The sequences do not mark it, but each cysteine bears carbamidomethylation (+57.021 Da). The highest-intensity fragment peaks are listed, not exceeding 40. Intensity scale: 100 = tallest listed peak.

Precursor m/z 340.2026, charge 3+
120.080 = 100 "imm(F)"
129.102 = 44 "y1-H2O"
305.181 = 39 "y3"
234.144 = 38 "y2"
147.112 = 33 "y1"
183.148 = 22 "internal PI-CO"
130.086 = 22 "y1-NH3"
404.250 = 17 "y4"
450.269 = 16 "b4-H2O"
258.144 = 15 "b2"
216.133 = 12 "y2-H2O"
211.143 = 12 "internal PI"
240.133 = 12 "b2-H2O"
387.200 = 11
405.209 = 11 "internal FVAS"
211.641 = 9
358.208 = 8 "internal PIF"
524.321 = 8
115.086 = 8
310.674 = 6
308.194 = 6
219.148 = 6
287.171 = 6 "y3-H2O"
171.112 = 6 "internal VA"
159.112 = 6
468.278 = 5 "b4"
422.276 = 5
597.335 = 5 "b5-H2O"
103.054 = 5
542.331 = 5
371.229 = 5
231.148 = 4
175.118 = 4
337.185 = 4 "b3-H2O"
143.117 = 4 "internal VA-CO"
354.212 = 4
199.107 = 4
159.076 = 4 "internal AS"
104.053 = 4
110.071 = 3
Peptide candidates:
#1 EKPIFVASK	0.99
Mods: none
Formula: C48H79N11O13
Theoretical neutral mass: 1017.5859 Da
Precursor mass error: +0.1 ppm
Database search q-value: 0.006
Precursor neutral mass: 1017.586 Da
Residues whose order the peaks leave open: E1-K2, P3-I4

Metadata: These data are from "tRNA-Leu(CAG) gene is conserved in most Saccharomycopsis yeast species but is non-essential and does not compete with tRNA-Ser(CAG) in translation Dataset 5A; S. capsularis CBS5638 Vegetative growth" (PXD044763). Derived from Saccharomycopsis capsularis. Cells scraped from YPD agar; Preomics iST lysis, LysC/trypsin digestion, with or without iST column fractionation; C18 nanoLC (60 or 180 min gradient) on Q Exactive, data-dependent top-12 HCD. Conditions of this sample: strain: CBS5638; material: cells; time: 3 days (vegetative growth); medium: YPD agar. The sample was digested using trypsin. Mass spectrometer used: Q Exactive. Where isotope peaks gave a fragment's charge, it was converted to its singly charged m/z.